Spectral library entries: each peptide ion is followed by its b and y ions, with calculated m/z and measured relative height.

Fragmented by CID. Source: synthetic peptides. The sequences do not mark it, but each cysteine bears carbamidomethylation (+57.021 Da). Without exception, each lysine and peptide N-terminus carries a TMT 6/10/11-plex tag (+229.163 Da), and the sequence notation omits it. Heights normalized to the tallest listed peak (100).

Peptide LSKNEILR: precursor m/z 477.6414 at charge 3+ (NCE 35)
175.119 20 y1
288.203 2 y2
343.254 4 b1
394.276 7 b3++
401.287 20 y3
430.286 1 b2
451.297 5 b4++
501.319 2 y6++
515.818 66 b5++
530.330 1 y4
544.835 15 y7++
572.361 84 b6++
628.903 100 b7++
644.373 2 y5

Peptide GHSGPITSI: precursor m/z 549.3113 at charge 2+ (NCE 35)
219.134 4 y2
284.656 8 b4++
320.182 10 y3
333.182 17 b5++
389.724 100 b6++
424.251 23 b2
440.248 62 b7++
483.764 42 b8++
511.283 15 b3
530.318 12 y5
568.304 42 b4
587.340 6 y6
674.372 6 y7
778.441 54 b6
879.489 4 b7

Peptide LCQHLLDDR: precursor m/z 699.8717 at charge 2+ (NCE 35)
290.146 50 y2
343.254 8 b1
384.705 11 b4++
405.173 3 y3
441.247 9 b5++
497.789 4 b6++
503.285 6 b2
518.257 4 y4
528.748 1 y8++
555.302 10 b7++
612.816 8 b8++
631.341 16 y5
768.400 22 y6
881.486 15 b5
896.458 3 y7
994.571 9 b6
1056.489 12 y8
1109.598 100 b7
1224.624 38 b8

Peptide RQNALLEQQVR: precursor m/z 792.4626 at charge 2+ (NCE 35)
274.187 4 y2
386.271 25 b1
402.246 5 y3
406.751 5 b5++
463.293 5 b6++
478.780 2 y8++
514.330 16 b2
527.814 18 b7++
530.305 88 y4
591.843 26 b8++
599.831 2 y10++
628.373 10 b3
655.873 92 b9++
659.347 10 y5
699.410 11 b4
705.407 59 b10++
772.431 11 y6
812.494 14 b5
885.515 12 y7
925.578 22 b6
956.552 15 y8
1054.621 100 b7
1070.595 18 y9
1182.679 20 b8
1198.654 50 y10
1310.738 13 b9
1409.806 46 b10

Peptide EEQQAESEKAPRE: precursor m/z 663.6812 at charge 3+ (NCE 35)
359.213 16 b1
401.214 16 y3
415.258 50 y5++
472.251 9 y4
479.780 9 y6++
488.255 25 b2
523.296 100 y7++
616.314 44 b3
623.335 16 y9++
687.365 9 y10++
744.373 22 b4
751.394 34 y11++
759.396 38 b9++
815.410 16 b5
829.509 6 y5
843.441 6 b11++
944.452 22 b6
1160.527 9 b8

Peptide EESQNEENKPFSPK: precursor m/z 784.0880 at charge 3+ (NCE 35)
359.213 12 b1
376.276 16 y1
473.328 67 y2
488.255 23 b2
560.361 23 y3
575.287 7 b3
581.373 20 y6++
638.395 56 y7++
703.346 44 b4
707.429 8 y4
767.438 10 y9++
773.891 88 b9++
804.482 100 y5
817.389 10 b5
822.417 6 b10++
824.459 12 y10++
888.488 7 y11++
895.952 23 b11++
932.004 28 y12++
939.468 36 b12++
946.432 20 b6
987.994 12 b13++
996.526 10 y13++
1075.474 24 b7
1161.740 5 y6
1189.517 15 b8
1275.782 3 y7
1546.775 3 b9
1790.896 1 b11

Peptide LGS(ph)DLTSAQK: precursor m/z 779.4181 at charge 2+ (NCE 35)
343.254 13 b1
376.276 24 y1
400.276 9 b2
504.334 18 y2
567.274 3 b3
575.371 17 y3
662.403 36 y4
682.301 44 b4
763.451 29 y5
795.385 10 b5
876.535 100 y6
896.433 2 b6
991.562 57 y7
1054.502 2 b8
1158.561 4 y8
1182.561 13 b9
1215.582 3 y9

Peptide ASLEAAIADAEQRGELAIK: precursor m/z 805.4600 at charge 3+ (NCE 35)
301.207 4 b1
376.276 16 y1
388.239 4 b2
489.360 9 y2
501.323 5 b3
508.327 2 y7++
560.397 9 y3
630.366 16 b4
636.877 3 y9++
672.396 100 y10++
673.481 24 y4
701.403 18 b5
729.909 3 y11++
765.428 6 y12++
772.440 15 b6
778.418 12 b13++
821.970 4 y13++
857.488 11 y14++
859.545 11 y6
871.450 13 b15++
885.524 13 b7
893.007 12 y15++
927.992 7 b16++
956.561 8 b8
957.528 13 y16++
963.510 16 b17++
1014.070 8 y17++
1020.052 14 b18++
1057.586 20 y18++
1071.588 42 b9
1142.625 3 b10
1143.705 2 y8
1271.668 9 b11
1272.747 6 y9
1343.784 2 y10
1399.727 1 b12

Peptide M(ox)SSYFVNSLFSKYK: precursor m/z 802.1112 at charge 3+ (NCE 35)
376.276 49 y1
377.206 16 b1
448.802 23 y3++
464.238 6 b2
492.318 31 y4++
539.339 70 y2
551.270 4 b3
565.852 51 y5++
622.394 24 y6++
665.910 21 y7++
714.333 33 b4
722.932 67 y8++
772.466 14 y9++
846.000 54 y10++
861.401 27 b5
896.597 21 y3
927.532 33 y11++
933.497 79 b12++
960.470 23 b6
971.048 69 y12++
983.629 100 y4
1015.029 86 b13++
1130.697 64 y5
1161.545 10 b8
1243.781 4 y6
1274.629 11 b9
1330.813 6 y7
1421.697 6 b10
1444.856 19 y8
1543.925 3 y9

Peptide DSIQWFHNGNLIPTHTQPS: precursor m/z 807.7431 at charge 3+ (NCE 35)
331.161 1 y3
345.197 3 b1
432.209 2 y4
545.313 4 b3
569.268 4 y5
572.293 15 b7++
629.314 18 b8++
639.826 3 y12++
657.825 16 b9++
670.315 2 y6
673.372 12 b4
708.355 20 y13++
714.847 31 b10++
767.368 42 y7
771.389 73 b11++
781.889 4 y14++
827.931 100 b12++
859.451 11 b5
874.929 2 y15++
876.457 2 b13++
880.452 8 y8
926.981 8 b14++
938.958 1 y16++
993.536 3 y9
995.500 12 y17++
1006.520 20 b6
1039.016 2 y18++
1046.034 9 b16++
1107.579 2 y10
1110.063 37 b17++
1143.578 4 b7
1164.601 5 y11
1278.644 5 y12
1415.703 2 y13
1654.854 5 b12

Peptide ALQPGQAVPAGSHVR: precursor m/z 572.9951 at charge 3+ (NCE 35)
362.198 19 y7++
411.733 5 y8++
447.251 5 y9++
498.278 12 y4
542.350 25 b3
555.300 5 y5
588.318 3 y12++
626.337 4 y6
696.424 3 b5
723.390 100 y7
771.933 1 b14++
822.458 4 y8
824.483 4 b6
893.495 4 y9
895.520 13 b7
994.588 10 b8

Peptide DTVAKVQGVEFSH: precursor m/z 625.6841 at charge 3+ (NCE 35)
243.109 5 y2
345.197 3 b1
390.177 4 y3
446.245 3 b2
487.308 10 b5++
519.220 3 y4
536.842 8 b6++
545.313 3 b3
600.871 25 b7++
616.350 3 b4
618.288 1 y5
629.382 7 b8++
630.351 2 y9++
665.869 4 y10++
675.310 3 y6
678.916 31 b9++
715.404 2 y11++
743.438 70 b10++
765.927 2 y12++
803.368 10 y7
816.972 55 b11++
860.488 100 b12++
902.437 1 y8

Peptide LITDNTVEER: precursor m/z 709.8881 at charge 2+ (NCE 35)
304.162 38 y2
343.254 31 b1
433.204 3 y3
456.338 23 b2
532.273 3 y4
557.386 9 b3
633.320 4 y5
672.413 100 b4
747.363 92 y6
786.456 9 b5
862.390 10 y7
887.504 17 b6
963.438 35 y8
986.572 20 b7
1076.522 46 y9
1115.615 58 b8
1244.657 22 b9